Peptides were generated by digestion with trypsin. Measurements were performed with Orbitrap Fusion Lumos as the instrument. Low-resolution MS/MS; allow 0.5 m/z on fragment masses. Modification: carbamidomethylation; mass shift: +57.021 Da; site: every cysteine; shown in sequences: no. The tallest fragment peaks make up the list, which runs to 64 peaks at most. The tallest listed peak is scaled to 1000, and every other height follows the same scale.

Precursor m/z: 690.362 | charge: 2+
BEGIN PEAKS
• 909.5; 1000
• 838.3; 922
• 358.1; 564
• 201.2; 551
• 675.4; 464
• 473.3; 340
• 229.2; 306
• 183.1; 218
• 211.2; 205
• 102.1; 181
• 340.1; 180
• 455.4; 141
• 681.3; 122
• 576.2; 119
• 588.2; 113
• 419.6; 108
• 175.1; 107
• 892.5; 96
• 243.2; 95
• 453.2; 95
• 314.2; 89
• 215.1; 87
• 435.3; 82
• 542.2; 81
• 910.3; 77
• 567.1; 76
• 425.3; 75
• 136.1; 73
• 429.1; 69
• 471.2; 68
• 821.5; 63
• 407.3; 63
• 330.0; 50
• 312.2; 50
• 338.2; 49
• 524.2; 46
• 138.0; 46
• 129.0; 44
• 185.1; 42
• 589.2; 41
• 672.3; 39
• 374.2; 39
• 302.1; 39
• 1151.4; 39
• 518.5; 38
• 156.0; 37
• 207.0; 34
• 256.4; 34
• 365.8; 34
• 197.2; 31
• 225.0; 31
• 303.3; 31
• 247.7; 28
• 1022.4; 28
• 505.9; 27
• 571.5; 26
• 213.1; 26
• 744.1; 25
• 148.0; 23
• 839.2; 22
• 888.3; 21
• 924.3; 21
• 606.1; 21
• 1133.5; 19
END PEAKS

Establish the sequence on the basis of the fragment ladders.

The precursor m/z of 690.362 at charge 2+ translates to a neutral mass of 1378.709 Da.

y series, C-terminal residue first, counted from water plus a proton (19.018):
y1 175.1: +156.1 = R
y3 374.2: +199.1 = a gap consistent with A + K/Q
y4 473.3: +99.1 = V
y5 588.2: +114.9 = D
y6 675.4: +87.2 = S
y7 838.3: +162.9 = Y
y8 909.5: +71.2 = A
y9 1022.4: +112.9 = L/I
Remainder from the last y ion to MH+: 357.3 = an unassigned stretch

b ions in order from the N-terminus, measured from a proton (1.007):
b2 229.2: +228.2 = a gap consistent with D + L/I, or E + V, or M + P, or N + N
b3 358.1: +128.9 = E
b4 471.2: +113.1 = L/I
b5 542.2: +71.0 = A

Result: [gap 228.2]ELAYSDV[gap 199.1]R, incomplete where a mass is shown. Each L may be isoleucine.

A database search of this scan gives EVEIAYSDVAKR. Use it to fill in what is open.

Gap 228.2 -> EV (228.111)
Gap 199.1 -> AK (199.132)
Total: 1378.709 Da calculated, 1378.709 Da from the precursor.

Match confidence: 0.99
Assignments: a1 (102.1), imm Y (136.1), y1 (175.1), a2 (201.2), b2-H2O (211.2), b2 (229.2), y6²⁺ (338.2), b3-H2O (340.1), b3 (358.1), y3 (374.2), y7²⁺ (419.6), b4-H2O (453.2), y8²⁺ or y4-H2O (455.4), b4 (471.2), y4 (473.3), b5-H2O (524.2), b5 (542.2), y10²⁺ (576.2), y5 (588.2), y5 isotope (589.2), y6 (675.4), precursor-H2O²⁺ (681.3), y7-NH3 (821.5), y7 (838.3), y7 isotope (839.2), y8-NH3 (892.5), y8 (909.5), y8 isotope (910.3), y9 (1022.4), y10-H2O (1133.5)